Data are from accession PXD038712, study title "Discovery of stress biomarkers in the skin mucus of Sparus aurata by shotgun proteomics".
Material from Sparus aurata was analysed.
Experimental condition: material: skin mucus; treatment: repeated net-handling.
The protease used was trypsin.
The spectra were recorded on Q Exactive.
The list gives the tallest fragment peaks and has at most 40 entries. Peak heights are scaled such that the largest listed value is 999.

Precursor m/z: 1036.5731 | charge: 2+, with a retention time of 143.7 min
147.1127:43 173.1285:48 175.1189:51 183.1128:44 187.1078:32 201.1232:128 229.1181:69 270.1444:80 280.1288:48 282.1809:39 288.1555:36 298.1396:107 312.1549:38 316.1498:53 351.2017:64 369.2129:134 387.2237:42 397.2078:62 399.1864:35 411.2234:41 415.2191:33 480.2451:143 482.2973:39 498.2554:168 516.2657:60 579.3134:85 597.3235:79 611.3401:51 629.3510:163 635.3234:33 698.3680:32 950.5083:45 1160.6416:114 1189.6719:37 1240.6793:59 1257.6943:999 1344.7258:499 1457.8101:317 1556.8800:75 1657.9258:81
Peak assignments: 175.12 -> y(1), 187.11 -> internal VS, 201.12 -> a(2), 229.12 -> b(2), 288.16 -> a(3), 298.14 -> b(3)-H2O, 316.15 -> b(3), 387.22 -> a(4), 397.21 -> b(4)-H2O, 415.22 -> b(4), 498.26 -> b(5)-H2O, 516.27 -> b(5), 597.32 -> b(6)-H2O, 629.35 -> y(11)^2+, 635.32 -> y(5), 950.51 -> y(8), 1160.64 -> y(10), 1257.69 -> y(11), 1344.73 -> y(12), 1457.81 -> y(13), 1556.88 -> y(14), 1657.93 -> y(15)
Best match: EVSVTVLSPPITTLFQGQR (0.50); EVSVTVISPPITTLFQGQR (0.50)
Precursor neutral mass: 2071.132 Da